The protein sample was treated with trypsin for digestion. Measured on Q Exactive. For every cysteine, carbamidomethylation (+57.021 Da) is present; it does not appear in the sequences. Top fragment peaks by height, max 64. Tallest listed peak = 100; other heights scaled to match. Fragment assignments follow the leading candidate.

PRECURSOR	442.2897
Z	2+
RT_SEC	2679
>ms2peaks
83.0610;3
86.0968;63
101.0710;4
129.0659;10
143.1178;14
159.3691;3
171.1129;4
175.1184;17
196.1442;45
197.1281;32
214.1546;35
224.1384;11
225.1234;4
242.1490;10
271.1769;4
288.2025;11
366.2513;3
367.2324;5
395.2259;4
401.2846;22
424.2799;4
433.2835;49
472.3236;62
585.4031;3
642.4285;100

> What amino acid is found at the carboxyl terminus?
Arginine, written R.

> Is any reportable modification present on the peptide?
No, none.

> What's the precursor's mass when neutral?
It is 882.565 Da, since (m/z − 1.00728) × 2 gives that value.

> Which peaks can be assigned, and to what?
immonium L/I = 86.10, a1 = 101.07, internal IG-CO = 143.12, internal IG = 171.11, y1 = 175.12, a2 = 214.15, b2-H2O = 224.14, b2-NH3 = 225.12, b2 = 242.15, a3 = 271.18, y2 = 288.20, b4-NH3 = 395.23, y3 = 401.28, parent-H2O++ = 433.28, y4 = 472.32, y5 = 585.40, y6 = 642.43

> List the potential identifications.
QIGLALLR
Confidence: 0.99

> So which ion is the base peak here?
mz=642.4285; ion=y6; description=the last 6 residues (GLALLR), charge 1+

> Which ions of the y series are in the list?
y1, y2, y3, y4, y5 and y6.